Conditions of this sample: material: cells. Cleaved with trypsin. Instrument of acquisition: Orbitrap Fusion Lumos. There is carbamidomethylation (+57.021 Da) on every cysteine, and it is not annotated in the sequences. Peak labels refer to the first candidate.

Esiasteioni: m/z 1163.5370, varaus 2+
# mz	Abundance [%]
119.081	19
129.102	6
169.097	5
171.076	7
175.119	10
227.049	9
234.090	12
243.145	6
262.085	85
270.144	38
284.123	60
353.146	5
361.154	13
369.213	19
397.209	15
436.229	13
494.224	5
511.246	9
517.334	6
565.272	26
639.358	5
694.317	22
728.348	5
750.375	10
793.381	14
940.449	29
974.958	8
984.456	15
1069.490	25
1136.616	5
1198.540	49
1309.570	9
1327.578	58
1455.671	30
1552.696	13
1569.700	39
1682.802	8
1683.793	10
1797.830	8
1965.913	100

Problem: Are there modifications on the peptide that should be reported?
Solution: No, none.

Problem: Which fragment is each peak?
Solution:
  175.119 y1 +R
  436.229 y3 +FN
  565.272 y4 +E
  694.317 y5 +E
  793.381 y6 +V
  940.449 y7 +F
  1069.490 y8 +E
  1198.540 y9 +E
  1327.578 y10 +E
  1455.671 y11 +K
  728.348 y11²⁺
  1682.802 y13 +IN
  1797.830 y14 +D
  1965.913 y16 +PA
  262.085 b2 +TC
  361.154 b3 +V
  1309.570 y10-H2O
  1552.696 y12-NH3
  974.958 y16-NH3²⁺
  234.090 a2
  169.097 internal PA
  243.145 internal NK
  284.123 internal PAD
  397.209 internal PADI
  511.246 internal PADIN
  1683.793 y13 isotope

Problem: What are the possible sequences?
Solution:
- TCVPADINKEEEFVEEFNR (prob. 0.99)

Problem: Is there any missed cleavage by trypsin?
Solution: n = 1; after K9.